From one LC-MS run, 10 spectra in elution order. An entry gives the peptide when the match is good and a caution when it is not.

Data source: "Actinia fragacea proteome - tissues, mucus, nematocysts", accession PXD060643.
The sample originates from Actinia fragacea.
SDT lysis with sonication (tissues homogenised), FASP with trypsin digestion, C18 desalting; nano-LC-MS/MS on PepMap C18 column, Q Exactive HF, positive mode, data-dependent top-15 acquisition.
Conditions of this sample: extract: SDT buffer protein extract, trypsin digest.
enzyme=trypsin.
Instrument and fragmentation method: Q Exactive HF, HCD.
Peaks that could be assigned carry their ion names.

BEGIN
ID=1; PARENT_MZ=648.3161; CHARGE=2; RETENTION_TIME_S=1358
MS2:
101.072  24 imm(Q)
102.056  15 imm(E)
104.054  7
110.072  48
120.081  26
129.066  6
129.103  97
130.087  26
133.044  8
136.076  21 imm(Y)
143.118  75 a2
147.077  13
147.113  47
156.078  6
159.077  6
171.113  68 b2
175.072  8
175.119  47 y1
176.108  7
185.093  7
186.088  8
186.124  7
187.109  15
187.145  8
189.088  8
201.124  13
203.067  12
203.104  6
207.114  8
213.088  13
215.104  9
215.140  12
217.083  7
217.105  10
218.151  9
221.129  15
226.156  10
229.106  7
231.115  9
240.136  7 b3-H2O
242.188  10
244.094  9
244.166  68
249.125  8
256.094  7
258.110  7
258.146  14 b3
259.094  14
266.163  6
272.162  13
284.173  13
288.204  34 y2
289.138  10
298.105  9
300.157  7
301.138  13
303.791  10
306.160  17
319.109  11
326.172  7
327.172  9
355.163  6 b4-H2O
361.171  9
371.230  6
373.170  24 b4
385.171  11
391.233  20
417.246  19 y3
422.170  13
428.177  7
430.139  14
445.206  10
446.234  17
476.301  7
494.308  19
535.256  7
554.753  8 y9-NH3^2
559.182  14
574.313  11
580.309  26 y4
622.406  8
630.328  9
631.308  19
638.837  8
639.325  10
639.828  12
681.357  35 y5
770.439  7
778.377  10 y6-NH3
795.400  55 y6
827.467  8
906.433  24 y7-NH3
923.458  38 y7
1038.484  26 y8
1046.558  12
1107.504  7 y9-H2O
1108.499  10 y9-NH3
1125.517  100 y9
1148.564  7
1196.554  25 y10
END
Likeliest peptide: VASDQNTYELR (0.99)
Precursor mass error: +1.8 ppm
Explained intensity: 42%
Neutral mass: 1294.618 Da

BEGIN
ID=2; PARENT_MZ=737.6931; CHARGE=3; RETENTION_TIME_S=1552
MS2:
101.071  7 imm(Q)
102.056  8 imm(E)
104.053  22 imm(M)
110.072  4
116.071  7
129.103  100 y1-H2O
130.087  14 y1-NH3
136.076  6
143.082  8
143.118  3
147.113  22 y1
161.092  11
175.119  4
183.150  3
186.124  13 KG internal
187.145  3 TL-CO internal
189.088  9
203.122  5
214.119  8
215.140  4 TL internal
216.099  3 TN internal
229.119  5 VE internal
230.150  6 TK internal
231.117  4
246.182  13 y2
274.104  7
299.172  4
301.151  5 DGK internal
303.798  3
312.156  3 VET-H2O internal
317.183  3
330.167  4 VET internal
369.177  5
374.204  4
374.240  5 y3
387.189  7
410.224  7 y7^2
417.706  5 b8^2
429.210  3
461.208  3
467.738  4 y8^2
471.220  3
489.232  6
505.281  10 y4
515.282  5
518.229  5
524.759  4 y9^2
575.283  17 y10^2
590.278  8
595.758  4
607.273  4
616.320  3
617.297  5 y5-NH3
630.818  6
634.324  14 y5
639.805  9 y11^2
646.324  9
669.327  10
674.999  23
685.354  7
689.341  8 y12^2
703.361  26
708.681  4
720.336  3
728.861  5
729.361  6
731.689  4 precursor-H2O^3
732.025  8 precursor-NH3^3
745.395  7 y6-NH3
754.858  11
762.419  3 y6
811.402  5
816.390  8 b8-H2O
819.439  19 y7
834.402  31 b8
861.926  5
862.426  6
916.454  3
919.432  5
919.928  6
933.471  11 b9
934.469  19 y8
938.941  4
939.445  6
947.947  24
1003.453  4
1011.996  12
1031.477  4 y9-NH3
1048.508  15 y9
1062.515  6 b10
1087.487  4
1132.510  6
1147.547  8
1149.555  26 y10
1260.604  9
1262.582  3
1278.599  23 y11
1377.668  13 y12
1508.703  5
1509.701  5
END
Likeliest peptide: GTKGD(+14.02)TLM(+15.99)VETNDGKEMQVK (0.70); else GTK(+14.02)GDTLM(+15.99)VETNDGKEMQVK (0.15)
Neutral mass: 2210.057 Da

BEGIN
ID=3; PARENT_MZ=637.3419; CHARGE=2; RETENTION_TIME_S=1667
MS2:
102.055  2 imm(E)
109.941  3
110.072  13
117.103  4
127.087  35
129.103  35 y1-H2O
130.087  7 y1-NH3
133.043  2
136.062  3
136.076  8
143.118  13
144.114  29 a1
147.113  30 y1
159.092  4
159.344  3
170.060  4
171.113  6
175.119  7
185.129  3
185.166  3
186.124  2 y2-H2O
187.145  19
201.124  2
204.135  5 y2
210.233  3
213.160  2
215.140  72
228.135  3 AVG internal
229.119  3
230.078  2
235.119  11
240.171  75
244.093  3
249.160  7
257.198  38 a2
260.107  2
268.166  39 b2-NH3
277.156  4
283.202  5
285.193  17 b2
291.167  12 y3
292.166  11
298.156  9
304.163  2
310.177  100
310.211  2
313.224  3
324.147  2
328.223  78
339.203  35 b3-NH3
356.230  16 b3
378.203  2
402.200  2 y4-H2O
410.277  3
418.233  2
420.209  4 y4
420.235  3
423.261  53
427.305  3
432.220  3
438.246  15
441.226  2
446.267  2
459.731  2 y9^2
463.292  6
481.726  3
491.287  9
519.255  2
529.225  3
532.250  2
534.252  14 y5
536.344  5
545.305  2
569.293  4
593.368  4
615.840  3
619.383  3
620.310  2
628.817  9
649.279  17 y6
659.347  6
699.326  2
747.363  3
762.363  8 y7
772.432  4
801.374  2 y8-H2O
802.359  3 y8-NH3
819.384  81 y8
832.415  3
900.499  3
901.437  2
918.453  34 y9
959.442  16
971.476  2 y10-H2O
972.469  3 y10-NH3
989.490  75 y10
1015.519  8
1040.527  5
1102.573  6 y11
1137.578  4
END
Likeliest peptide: (+43.01)-KIAVGIDNESGK (0.50); else K(+43.01)IAVGIDNESGK (0.40)
Neutral mass: 1272.669 Da

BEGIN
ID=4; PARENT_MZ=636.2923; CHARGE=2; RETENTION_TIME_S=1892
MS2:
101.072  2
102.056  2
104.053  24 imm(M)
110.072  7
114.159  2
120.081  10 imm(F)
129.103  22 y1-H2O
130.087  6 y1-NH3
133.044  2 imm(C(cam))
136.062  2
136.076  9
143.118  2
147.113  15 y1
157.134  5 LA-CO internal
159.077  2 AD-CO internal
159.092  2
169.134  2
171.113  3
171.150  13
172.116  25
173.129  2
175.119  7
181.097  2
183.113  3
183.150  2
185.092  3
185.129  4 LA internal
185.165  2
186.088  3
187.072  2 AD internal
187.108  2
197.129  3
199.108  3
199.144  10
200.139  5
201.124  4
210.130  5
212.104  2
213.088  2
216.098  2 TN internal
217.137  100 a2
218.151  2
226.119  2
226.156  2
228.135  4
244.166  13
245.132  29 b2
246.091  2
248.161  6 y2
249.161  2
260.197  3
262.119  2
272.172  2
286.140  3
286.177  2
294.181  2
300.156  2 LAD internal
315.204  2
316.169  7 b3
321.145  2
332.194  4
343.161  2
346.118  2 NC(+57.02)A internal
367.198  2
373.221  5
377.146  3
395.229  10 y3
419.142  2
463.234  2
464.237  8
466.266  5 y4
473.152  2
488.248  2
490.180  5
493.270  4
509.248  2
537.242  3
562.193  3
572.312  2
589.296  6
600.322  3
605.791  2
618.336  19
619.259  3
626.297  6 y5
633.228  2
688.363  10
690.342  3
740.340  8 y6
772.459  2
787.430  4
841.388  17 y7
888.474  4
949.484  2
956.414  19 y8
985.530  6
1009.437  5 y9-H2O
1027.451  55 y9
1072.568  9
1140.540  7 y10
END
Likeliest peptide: MLADTNC(+57.02)AFTK (0.99)
Precursor mass error: +1.1 ppm
Explained intensity: 55%
Neutral mass: 1270.570 Da

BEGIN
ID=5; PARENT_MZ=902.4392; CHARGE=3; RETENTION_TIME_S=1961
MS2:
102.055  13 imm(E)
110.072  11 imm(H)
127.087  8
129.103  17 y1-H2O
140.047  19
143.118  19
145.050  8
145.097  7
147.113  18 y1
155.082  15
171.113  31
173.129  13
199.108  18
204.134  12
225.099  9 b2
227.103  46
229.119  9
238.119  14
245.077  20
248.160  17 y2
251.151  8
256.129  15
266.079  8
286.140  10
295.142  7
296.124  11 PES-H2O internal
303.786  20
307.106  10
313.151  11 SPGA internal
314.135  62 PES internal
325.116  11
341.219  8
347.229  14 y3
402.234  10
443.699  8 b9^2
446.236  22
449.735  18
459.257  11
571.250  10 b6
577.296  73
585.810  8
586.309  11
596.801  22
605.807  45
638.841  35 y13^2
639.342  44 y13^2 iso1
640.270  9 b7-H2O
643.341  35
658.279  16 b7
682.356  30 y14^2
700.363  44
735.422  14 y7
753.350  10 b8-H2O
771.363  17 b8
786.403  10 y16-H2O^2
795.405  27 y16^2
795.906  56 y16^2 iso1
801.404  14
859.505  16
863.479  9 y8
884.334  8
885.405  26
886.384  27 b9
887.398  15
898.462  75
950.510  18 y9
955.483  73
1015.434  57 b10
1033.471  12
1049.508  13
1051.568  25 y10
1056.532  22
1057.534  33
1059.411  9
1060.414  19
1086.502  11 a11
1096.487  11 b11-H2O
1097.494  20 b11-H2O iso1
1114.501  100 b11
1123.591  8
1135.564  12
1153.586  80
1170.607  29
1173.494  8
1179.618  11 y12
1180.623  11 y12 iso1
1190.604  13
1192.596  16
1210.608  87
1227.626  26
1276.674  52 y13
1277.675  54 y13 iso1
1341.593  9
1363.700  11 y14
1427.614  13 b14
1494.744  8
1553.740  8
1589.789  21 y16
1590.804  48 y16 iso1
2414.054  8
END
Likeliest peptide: HSASTSSIDEVPESPGATSQSTTVVTK picked at isotope +2 (0.99)
Explained intensity: 43%
Neutral mass: 2704.296 Da (M+2 peak)

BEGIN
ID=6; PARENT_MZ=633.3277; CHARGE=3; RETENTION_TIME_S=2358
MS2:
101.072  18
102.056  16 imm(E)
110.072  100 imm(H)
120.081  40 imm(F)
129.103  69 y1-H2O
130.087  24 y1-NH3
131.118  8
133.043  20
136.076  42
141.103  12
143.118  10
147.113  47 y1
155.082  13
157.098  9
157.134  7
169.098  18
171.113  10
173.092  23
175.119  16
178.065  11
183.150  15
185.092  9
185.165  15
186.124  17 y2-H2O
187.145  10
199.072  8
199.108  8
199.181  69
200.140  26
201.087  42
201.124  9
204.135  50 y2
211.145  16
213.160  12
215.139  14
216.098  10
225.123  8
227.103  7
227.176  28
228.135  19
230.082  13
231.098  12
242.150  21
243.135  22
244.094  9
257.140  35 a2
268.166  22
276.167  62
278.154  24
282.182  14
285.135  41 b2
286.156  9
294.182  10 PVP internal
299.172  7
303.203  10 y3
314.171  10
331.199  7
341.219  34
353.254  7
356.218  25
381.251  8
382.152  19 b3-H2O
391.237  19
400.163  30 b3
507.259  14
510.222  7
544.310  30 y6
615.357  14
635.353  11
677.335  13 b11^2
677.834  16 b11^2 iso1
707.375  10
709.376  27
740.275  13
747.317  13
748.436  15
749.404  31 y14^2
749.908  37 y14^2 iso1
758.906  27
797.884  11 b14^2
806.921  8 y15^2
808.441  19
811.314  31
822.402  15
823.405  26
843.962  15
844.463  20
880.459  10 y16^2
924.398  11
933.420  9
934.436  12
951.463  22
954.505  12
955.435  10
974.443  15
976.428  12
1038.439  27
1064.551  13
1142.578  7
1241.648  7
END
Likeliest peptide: HFDPEFVREPVPGSVGK picked at isotope +1 (0.90)
Explained intensity: 34%
Neutral mass: 1896.961 Da (M+1 peak)

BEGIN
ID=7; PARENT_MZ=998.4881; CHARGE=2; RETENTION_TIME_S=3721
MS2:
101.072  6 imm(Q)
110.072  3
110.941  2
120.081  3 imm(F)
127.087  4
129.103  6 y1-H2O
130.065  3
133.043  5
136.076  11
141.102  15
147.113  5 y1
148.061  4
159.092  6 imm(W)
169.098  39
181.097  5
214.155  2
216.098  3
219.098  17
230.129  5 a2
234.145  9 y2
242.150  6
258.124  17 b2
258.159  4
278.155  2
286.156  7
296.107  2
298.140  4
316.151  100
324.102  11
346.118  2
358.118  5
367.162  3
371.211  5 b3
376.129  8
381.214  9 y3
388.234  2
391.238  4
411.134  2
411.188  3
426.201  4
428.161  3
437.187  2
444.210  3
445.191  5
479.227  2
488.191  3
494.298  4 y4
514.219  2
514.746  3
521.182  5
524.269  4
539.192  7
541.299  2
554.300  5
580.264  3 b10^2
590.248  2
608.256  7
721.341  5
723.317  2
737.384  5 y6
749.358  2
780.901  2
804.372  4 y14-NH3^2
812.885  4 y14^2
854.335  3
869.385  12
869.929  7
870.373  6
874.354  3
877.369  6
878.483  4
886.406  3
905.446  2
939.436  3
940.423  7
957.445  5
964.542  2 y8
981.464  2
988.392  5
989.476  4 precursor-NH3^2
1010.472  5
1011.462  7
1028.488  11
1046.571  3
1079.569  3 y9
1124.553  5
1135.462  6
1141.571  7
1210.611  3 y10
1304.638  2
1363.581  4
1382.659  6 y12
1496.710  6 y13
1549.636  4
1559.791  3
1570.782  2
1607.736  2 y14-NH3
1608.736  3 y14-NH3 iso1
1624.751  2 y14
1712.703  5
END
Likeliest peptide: WALQNGDMDKVNELFSK picked at isotope +1 (0.99)
Explained intensity: 20%
Neutral mass: 1994.962 Da (M+1 peak)

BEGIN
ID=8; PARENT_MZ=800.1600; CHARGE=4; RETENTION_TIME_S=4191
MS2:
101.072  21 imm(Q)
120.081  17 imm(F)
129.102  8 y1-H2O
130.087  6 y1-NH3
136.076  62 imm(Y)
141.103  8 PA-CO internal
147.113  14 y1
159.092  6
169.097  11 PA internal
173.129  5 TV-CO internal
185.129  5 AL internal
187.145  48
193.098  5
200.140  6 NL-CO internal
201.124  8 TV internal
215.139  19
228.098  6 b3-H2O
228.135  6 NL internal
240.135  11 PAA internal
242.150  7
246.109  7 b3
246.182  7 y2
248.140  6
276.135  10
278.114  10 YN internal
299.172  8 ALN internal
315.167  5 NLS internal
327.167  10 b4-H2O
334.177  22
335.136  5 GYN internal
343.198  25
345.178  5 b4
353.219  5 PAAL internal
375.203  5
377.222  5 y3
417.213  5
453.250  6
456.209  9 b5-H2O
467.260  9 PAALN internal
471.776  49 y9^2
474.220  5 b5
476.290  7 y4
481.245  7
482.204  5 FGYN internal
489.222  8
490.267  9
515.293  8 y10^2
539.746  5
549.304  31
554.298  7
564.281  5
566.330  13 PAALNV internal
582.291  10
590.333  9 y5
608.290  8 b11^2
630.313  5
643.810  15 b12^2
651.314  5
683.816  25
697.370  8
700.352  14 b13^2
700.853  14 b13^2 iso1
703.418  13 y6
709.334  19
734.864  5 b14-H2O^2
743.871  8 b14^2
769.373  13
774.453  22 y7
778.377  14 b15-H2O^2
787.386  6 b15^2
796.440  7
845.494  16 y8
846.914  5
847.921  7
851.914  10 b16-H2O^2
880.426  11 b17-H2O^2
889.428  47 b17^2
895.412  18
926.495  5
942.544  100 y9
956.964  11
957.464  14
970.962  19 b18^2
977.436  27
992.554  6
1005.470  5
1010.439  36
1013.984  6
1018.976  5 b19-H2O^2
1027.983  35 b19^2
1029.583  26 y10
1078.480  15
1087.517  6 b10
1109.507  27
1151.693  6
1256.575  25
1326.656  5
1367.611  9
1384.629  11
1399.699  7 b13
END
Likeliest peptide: SGTVEPHELHQALSSFGYNLSPAALNVMVK picked at isotope +1 (0.99)
Explained intensity: 58%
Neutral mass: 3196.611 Da (M+1 peak)

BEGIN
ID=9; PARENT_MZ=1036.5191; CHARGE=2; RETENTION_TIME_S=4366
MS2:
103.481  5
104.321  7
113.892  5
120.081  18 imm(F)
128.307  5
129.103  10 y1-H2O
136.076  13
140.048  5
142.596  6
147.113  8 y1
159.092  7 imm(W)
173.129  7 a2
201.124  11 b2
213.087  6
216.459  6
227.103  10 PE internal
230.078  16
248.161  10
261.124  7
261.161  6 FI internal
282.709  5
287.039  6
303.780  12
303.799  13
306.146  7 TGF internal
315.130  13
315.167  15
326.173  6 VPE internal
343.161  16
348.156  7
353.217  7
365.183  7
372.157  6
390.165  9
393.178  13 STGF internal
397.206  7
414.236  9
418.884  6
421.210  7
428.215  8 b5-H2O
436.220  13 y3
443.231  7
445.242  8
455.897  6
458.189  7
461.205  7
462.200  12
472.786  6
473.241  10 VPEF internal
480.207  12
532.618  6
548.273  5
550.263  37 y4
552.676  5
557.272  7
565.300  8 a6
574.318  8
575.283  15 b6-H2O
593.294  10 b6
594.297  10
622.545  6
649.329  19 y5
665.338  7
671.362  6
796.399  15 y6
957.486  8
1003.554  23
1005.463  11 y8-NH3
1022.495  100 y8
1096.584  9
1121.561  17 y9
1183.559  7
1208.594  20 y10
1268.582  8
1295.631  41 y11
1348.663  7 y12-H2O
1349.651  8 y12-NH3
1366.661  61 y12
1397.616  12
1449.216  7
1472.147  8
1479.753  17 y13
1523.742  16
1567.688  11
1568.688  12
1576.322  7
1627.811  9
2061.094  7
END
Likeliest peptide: LSSTGFIASSVPEFVNSW(+15.99)K (0.75)
Neutral mass: 2071.024 Da

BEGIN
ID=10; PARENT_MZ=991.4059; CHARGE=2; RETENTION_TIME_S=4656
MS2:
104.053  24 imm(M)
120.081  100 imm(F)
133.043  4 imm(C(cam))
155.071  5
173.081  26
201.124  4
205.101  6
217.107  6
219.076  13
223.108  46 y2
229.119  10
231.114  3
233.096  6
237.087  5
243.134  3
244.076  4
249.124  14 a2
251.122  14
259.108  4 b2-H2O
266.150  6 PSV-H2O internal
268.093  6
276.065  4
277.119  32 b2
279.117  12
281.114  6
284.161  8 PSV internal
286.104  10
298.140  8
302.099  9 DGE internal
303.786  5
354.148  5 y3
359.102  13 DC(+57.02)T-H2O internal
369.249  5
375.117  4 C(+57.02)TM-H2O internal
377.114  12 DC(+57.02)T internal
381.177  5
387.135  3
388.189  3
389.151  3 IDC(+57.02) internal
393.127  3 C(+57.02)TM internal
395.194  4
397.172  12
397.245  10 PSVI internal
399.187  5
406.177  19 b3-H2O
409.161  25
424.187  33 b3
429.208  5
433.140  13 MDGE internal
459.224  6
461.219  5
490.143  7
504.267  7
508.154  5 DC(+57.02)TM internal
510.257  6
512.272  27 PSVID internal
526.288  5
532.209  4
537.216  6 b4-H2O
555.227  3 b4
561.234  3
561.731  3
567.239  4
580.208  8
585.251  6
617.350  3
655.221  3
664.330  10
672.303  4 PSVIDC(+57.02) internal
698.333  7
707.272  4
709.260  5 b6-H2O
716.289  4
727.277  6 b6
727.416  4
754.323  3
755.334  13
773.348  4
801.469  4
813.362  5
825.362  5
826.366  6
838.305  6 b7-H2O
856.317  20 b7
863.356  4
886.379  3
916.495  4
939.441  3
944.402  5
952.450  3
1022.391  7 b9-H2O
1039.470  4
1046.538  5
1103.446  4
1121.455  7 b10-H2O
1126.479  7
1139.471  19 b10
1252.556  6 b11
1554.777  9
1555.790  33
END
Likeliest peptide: EFFMDGEPSVIDC(+57.02)TMFG (0.99)
Precursor mass error: +1.4 ppm
Explained intensity: 52%
Neutral mass: 1980.797 Da